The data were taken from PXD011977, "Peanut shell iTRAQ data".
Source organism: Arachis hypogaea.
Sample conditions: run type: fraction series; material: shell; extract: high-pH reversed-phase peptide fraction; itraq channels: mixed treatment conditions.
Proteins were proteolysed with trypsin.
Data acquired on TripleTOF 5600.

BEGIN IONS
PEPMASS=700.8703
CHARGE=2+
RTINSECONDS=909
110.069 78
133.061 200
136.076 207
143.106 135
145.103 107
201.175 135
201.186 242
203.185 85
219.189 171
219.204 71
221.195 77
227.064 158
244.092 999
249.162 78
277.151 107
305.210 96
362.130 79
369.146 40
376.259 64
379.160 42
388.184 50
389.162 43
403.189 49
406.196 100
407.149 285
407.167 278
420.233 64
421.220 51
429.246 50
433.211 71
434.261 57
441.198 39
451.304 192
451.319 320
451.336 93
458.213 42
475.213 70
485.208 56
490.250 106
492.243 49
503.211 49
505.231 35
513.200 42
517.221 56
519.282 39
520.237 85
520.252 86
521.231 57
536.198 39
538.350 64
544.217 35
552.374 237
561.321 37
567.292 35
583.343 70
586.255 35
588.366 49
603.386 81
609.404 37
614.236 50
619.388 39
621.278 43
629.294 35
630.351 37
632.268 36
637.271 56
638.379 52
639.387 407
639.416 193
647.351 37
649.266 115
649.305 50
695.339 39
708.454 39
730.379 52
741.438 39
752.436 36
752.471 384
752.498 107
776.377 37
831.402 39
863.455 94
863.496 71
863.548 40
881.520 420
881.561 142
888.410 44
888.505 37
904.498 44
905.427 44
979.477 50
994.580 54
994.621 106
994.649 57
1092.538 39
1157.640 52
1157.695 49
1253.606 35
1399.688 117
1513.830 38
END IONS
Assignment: DQYLEISTK[+304.2054] [confident]
Modifications: an iTRAQ 8-plex tag on K9 | Molecular formula: C55[13C]7H101N14[15N]O21 | Bonds covered: 7 of 8 | Order not shown by the fragments: D1-Q2
Fragment assignments: immonium Y 136.076; b(2)-NH3 227.064; b(2) 244.092; whole tag 305.210; a(3) 379.160; int. YLE-H2O 388.184; int. YLE 406.196; b(3) 407.149; y(1) 451.319; a(4) 492.243; b(4)-NH3 503.211; int. YLEI 519.282; b(4) 520.237; y(2) 552.374; b(5)-NH3 632.268; y(3) 639.387; y(4) 752.471; b(7)-H2O 831.402; y(5)-H2O 863.496; y(5) 881.520; y(6) 994.621